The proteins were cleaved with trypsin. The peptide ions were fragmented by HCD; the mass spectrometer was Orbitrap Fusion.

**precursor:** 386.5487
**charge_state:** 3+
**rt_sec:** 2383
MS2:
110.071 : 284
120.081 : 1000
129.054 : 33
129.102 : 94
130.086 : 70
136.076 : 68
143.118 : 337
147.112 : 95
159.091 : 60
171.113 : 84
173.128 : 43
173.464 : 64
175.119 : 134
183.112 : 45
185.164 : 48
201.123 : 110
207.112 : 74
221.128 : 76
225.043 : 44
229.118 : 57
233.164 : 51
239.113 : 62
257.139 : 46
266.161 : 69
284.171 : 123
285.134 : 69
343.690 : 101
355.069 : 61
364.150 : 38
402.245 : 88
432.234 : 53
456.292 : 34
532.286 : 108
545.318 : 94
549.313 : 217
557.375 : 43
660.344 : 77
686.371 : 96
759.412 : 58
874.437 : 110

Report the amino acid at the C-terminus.
Lysine, symbol K.

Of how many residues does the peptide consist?
It contains 11 residues.

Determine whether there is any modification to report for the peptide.
Negative.

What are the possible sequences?
IGLDGGIFTHK
Confidence: 99%

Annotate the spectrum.
110.071 is Imm-H, 120.081 is Imm-F, 129.102 is y1-H2O, 130.086 is y1-NH3, 143.118 is a2, 147.112 is y1, 171.113 is b2, 201.123 is internal-LD-CO, 229.118 is internal-LD, 239.113 is internal-TH, 266.161 is y2-H2O, 284.171 is y2, 532.286 is y4, 759.412 is y7, 874.437 is y8